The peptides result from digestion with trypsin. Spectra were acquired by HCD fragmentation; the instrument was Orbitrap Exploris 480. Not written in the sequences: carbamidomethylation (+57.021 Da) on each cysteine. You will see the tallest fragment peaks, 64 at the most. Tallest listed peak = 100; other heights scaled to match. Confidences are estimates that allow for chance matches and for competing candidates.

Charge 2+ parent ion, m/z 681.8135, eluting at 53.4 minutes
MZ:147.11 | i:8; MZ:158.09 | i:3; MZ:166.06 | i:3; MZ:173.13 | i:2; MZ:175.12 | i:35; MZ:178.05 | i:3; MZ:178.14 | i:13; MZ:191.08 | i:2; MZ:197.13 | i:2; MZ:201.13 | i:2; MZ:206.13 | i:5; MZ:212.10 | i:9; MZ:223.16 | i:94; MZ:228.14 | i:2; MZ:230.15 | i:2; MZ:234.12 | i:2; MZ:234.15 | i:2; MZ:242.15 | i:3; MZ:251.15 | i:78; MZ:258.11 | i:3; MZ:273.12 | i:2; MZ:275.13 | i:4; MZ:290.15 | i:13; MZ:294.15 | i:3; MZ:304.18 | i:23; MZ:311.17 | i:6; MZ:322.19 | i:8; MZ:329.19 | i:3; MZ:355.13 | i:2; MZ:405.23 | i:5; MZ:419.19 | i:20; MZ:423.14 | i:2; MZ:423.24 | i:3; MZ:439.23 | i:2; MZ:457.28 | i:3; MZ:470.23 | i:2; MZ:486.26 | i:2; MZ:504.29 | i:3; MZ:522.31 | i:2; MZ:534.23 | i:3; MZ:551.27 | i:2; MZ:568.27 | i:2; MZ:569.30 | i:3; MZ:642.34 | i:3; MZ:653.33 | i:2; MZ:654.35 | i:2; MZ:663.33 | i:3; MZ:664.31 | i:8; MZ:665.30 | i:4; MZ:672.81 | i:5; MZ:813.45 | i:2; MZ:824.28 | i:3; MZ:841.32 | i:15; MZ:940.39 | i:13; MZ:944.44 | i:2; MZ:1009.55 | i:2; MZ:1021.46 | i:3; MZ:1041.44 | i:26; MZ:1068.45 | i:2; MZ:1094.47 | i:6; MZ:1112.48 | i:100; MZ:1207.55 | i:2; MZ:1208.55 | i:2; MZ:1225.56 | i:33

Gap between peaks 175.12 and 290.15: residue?
Measured gap 115.03 versus residue mass 115.03: a match to aspartate (D).

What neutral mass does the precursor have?
1361.612 Da, i.e. (m/z − 1.00728) × 2.

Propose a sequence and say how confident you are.
HLATVCFDEDR 0.99

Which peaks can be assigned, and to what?
175.12 [y1] | 290.15 [y2] | 419.19 [y3] | 841.32 [y6] | 940.39 [y7] | 1041.44 [y8] | 1112.48 [y9] | 1225.56 [y10] | 251.15 [b2] | 322.19 [b3] | 522.31 [b5] | 944.44 [b8] | 158.09 [y1-NH3] | 273.12 [y2-NH3] | 1094.47 [y9-H2O] | 1207.55 [y10-H2O] | 304.18 [b3-H2O] | 405.23 [b4-H2O] | 504.29 [b5-H2O] | 223.16 [a2] | 672.81 [precursor-H2O^2+] | 173.13 [int. TV-CO] | 201.13 [int. TV] | 423.14 [int. CFD] | 1208.55 [y10-H2O isotope]

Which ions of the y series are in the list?
y1, y2, y3, y6, y7, y8, y9 and y10.

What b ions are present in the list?
b2, b3, b5 and b8.

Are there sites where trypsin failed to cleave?
No site was missed.

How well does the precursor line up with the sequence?
Expected m/z 681.8090; deviation +6.6 ppm.